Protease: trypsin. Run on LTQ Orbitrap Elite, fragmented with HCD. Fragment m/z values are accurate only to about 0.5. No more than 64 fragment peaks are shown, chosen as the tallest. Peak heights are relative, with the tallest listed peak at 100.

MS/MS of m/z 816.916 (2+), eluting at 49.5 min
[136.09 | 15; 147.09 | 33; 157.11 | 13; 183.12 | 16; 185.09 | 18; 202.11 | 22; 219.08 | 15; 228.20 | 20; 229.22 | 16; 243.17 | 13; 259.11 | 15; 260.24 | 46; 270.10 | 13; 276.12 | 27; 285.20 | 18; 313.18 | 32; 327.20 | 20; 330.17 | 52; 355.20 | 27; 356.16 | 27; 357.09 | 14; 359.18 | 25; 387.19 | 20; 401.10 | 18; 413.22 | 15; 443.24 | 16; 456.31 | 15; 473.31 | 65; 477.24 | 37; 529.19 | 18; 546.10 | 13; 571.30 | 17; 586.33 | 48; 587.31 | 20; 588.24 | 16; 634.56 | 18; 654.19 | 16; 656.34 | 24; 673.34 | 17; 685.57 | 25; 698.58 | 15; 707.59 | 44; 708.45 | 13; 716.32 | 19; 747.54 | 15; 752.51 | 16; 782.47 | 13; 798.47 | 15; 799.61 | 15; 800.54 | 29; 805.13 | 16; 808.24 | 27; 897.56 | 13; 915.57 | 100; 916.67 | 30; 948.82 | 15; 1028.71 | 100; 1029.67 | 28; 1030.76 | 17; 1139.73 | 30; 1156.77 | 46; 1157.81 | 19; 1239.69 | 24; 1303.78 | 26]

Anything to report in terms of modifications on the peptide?
Yes, list oxidation on M4.

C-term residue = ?
Lysine, K.

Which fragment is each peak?
1028.71 y9
915.57 y8
473.31 y4
330.17 b3
586.33 y5
260.24 y2
1156.77 y10
707.59 y12-18(2+)
477.24 b4
147.09 y1
313.18 b3-17
916.67 y8 iso1
800.54 y7
1029.67 y9 iso1
808.24 parent-18(2+)
1303.78 y11
359.18 y3
685.57 y6
202.11 b2
1157.81 y10 iso1
185.09 b2-17
456.31 y4-17
243.17 y2-17
897.56 y8-18

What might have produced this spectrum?
SNQM[+15.9949]QIDDVINVLK
ID confidence: 0.99
Competing matches: none in contention

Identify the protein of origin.
Phospho-2-dehydro-3-deoxyheptonate aldolase (Ccel_2880, B8I874, Ruminiclostridium cellulolyticum), residues 9 to 22.

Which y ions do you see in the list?
y1, y2, y3, y4, y5, y6, y7, y8, y9, y10 and y11.